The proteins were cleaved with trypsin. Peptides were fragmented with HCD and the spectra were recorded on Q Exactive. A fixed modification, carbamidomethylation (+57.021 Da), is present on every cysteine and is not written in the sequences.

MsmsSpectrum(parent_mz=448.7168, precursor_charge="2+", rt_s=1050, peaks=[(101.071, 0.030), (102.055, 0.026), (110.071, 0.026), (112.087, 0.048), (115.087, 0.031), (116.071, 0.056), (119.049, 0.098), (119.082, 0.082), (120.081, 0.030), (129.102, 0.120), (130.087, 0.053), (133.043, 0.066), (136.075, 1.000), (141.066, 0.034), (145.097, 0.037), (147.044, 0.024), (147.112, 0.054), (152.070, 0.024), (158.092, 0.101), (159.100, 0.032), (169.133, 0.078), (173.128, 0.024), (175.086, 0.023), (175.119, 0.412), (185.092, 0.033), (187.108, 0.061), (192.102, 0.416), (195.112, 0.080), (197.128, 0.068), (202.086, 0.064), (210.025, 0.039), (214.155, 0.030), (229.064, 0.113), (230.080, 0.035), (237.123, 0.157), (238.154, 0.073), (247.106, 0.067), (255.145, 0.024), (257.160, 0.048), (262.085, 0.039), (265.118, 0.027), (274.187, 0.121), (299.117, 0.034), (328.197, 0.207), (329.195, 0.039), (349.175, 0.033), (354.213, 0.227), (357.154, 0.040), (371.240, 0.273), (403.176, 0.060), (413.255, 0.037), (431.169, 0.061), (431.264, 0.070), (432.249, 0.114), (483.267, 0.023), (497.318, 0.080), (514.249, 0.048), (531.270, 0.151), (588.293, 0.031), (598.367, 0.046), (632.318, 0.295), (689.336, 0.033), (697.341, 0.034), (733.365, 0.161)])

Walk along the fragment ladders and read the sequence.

Converting the precursor at m/z 448.7168 (2+) to neutral mass gives 895.419 Da.

Stepping through the y ions from the C-terminus, beginning from water plus a proton (19.018):
y1 175.119: +156.101 = R
y2 274.187: +99.068 = V
y3 371.240: +97.053 = P
y4 531.270: +160.030 = C(+57.02)
y5 632.318: +101.048 = T
y6 733.365: +101.047 = T
Last y ion to MH+: 163.06 = Y

matched_peptide = YTTCPVR; calculated_mass = 895.422 Da.

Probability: 99%
Peak assignments:
- immonium R-NH3, 112.087
- immonium C(cam), 133.043
- immonium Y, 136.075
- y1-NH3+, 158.092
- internal PV-CO, 169.133
- y1+, 175.119
- internal PV, 197.128
- a2+, 237.123
- b2-H2O+, 247.106
- y2-NH3+, 257.160
- internal TC, 262.085
- b2+, 265.118
- y2+, 274.187
- y3-NH3+, 354.213
- y3+, 371.240
- y4-NH3+, 514.249
- y4+, 531.270
- y5+, 632.318
- y6+, 733.365